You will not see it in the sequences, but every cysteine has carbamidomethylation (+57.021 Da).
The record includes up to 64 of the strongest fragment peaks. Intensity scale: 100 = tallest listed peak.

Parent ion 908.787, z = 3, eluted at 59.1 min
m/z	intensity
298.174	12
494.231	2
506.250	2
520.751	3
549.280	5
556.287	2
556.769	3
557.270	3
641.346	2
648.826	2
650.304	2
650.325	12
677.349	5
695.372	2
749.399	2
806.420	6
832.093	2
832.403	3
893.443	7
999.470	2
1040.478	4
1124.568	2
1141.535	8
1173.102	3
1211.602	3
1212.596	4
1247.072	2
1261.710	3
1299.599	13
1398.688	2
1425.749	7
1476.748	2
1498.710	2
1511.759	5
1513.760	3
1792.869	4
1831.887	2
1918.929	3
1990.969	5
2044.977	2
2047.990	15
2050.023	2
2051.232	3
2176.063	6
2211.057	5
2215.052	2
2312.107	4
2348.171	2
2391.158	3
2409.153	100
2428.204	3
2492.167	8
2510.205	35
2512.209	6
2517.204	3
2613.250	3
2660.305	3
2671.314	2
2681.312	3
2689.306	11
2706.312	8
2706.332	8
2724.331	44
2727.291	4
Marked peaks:
b3-H2O+	298.174
y9++	520.751
y4+	549.280
y12++	650.304
y5+	650.325
b6+	677.349
y6+	749.399
y7+	806.420
y8+	893.443
y9+	1040.478
y10+	1141.535
y12+	1299.599
y13+	1398.688
b13+	1425.749
y14+	1511.759
b17+	1831.887
b18+	1918.929
y18+	1990.969
y19+	2047.990
b21+	2176.063
y20+	2211.057
y21+	2312.107
y22-H2O+	2391.158
y22+	2409.153
y23-H2O+	2492.167
y23+	2510.205
parent+	2724.331
Best candidate: LTTPTYGDLNHLVSATM[Oxidation]SGVTTCLR
Confidence in the match: 99%
Modifications: oxidation on M17; Chemical formula: C115H190N32O40S2; Theoretical neutral mass: 2723.3259 Da; Intensity explained: 73%; Bond coverage: 16 of 24; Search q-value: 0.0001; Residues whose order the peaks leave open: L1-T2, D8-H11, S14-A15, T22-R25

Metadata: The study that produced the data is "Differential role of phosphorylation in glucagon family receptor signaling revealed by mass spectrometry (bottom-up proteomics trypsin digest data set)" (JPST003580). Derived from Homo sapiens. Conditions of this sample: strain: FreeStyle 293-F; material: cells; treatment: vehicle (DMSO); time: 10 min. Protein cleavage by trypsin.